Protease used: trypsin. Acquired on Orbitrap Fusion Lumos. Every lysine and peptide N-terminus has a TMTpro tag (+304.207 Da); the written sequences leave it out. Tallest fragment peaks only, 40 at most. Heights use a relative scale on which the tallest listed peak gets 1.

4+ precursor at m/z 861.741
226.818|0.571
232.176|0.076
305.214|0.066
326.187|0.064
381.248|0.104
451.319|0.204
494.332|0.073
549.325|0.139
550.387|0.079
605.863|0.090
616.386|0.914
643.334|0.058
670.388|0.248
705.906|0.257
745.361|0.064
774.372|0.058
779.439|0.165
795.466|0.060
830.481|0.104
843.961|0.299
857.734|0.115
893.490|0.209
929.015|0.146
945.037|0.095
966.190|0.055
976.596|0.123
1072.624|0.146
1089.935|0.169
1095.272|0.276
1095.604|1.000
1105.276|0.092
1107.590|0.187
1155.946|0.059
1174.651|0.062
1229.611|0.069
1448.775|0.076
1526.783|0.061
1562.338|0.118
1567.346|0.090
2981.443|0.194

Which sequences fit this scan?
SGKSELEAFEVALENVRPTVEVK [99%]

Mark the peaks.
y8(2+) (616.386), b10(2+) (843.961), b8(2+) (705.906), b7(2+) (670.388), b11(2+) (893.490), y1 (451.319), b9(2+) (779.439), b12(2+) (929.015), b5(2+) (549.325), y6 (976.596), b6(2+) (605.863), y2 (550.387), intact tag (305.214)

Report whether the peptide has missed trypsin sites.
1, C-terminal to K3.

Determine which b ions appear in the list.
b5, b6, b7, b8, b9, b10, b11 and b12.